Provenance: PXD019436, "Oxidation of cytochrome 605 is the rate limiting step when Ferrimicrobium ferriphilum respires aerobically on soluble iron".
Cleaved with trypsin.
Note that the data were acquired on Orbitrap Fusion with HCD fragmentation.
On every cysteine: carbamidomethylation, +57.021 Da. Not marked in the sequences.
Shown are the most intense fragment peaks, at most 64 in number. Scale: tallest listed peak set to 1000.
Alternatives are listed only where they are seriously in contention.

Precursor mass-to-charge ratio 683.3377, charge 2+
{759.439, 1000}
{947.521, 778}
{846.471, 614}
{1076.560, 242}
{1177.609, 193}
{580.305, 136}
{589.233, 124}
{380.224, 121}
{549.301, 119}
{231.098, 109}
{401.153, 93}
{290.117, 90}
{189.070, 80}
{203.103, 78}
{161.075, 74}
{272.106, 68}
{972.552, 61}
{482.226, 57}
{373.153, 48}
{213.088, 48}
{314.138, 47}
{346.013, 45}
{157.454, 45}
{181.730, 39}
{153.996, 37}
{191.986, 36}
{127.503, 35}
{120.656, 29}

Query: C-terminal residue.
R = arginine.

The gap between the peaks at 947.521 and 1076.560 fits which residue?
The peaks are 129.039 apart, matching glutamate (E) with residue mass 129.043.

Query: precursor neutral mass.
M = (m/z − 1.00728) × 2 = 1364.661 Da.

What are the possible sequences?
GMTETSPIATTTR
Conf.: confident, 99%

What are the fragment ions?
[(161.075, "a_2"), (189.070, "b_2"), (203.103, "int(TT)"), (213.088, "int(TE-H2O)"), (231.098, "int(TE)"), (272.106, "b_3-H2O"), (290.117, "b_3"), (380.224, "y_7^2+"), (401.153, "b_4-H2O"), (549.301, "y_5"), (580.305, "y_11-H2O^2+"), (589.233, "b_6-H2O"), (759.439, "y_7"), (846.471, "y_8"), (947.521, "y_9"), (1076.560, "y_10"), (1177.609, "y_11")]

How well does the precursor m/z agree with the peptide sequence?
From the calculated m/z, 683.3376, an error of +0.2 ppm follows.